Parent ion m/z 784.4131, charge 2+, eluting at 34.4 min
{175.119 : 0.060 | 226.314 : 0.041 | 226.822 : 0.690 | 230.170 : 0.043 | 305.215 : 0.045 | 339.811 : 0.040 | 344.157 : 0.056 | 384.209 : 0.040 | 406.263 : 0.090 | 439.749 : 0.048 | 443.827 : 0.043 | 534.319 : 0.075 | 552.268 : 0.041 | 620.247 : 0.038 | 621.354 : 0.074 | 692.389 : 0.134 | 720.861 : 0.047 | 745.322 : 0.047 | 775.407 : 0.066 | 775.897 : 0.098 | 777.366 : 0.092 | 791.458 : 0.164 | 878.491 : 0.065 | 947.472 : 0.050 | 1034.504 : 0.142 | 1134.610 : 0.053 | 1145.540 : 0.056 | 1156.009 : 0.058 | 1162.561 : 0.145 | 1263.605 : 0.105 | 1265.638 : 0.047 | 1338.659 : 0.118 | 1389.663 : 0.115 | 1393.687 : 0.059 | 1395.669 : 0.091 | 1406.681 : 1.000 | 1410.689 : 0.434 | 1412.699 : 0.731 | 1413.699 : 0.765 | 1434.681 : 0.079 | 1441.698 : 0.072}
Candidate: [+304.2071]-TQSAVSQQMQR (99%)
Modifications: a TMTpro tag on the N-terminus
Elemental formula: C57[13C]7H111N19[15N]2O22S
Bond coverage: 9 of 10
Measured neutral mass: 1566.812 Da
Residues the ladder does not order: none
Annotated peaks: y(1) (175.119); intact tag (305.215); int SQQ (344.157); b(1) (406.263); b(2) (534.319); b(3) (621.354); b(4) (692.389); precursor-H2O 2+ (775.407); precursor-NH3 2+ (775.897); y(6) (777.366); b(5) (791.458); b(6) (878.491); y(8) (947.472); y(9) (1034.504); b(8) (1134.610); y(10)-NH3 (1145.540); y(10) (1162.561); b(9) (1265.638)

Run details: The proteins were cleaved with trypsin. Spectra from Orbitrap Fusion Lumos.